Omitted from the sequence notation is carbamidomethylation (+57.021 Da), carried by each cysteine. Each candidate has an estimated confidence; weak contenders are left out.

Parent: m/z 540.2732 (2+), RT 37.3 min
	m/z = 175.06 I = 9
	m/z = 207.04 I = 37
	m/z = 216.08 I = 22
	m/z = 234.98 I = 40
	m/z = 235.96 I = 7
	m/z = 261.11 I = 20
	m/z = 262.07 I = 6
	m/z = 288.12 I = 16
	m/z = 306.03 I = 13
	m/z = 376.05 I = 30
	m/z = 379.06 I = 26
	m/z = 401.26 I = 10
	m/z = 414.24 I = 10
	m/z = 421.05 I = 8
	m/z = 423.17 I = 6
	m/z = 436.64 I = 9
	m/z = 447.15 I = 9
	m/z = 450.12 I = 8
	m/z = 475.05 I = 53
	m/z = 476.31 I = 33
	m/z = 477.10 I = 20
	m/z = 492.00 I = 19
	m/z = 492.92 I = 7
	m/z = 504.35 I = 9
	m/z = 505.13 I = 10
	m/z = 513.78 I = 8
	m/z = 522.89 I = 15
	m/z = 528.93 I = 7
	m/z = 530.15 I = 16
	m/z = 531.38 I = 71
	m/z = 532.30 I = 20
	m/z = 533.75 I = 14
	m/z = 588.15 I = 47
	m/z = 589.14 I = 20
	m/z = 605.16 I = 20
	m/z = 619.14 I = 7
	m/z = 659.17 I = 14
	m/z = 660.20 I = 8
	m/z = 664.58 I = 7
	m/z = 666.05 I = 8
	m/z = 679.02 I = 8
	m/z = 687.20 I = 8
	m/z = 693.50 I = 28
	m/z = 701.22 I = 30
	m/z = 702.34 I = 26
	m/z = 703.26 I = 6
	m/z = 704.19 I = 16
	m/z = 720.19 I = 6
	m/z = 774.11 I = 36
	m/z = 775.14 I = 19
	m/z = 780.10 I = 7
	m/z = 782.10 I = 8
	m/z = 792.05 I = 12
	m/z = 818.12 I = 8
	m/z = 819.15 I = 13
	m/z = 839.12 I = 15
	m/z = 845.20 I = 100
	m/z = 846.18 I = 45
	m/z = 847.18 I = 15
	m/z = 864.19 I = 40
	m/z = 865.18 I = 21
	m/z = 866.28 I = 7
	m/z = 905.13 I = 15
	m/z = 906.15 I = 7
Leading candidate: AYADEELIR
Reliability: 0.99
Modifications: none
Chemical formula: C47H74N12O17
Precursor mass error: +2.2 ppm
Intensity explained: 40%
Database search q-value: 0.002
Precursor neutral mass: 1078.532 Da
Stretches of unproven order: A1-Y2
Peaks accounted for:
- 175.06: y1
- 288.12: y2
- 401.26: y3
- 530.15: y4
- 659.17: y5
- 774.11: y6
- 845.20: y7
- 423.17: y7++
- 234.98: b2
- 306.03: b3
- 421.05: b4
- 679.02: b6
- 792.05: b7
- 905.13: b8
- 207.04: a2
- 531.38: p-H2O++
- 660.20: y5 iso1
- 775.14: y6 iso1
- 846.18: y7 iso1
- 906.15: b8 iso1

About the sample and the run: Digest: trypsin. Fragmentation | CID. Fragments were measured at unit resolution, so match them within 0.5 m/z.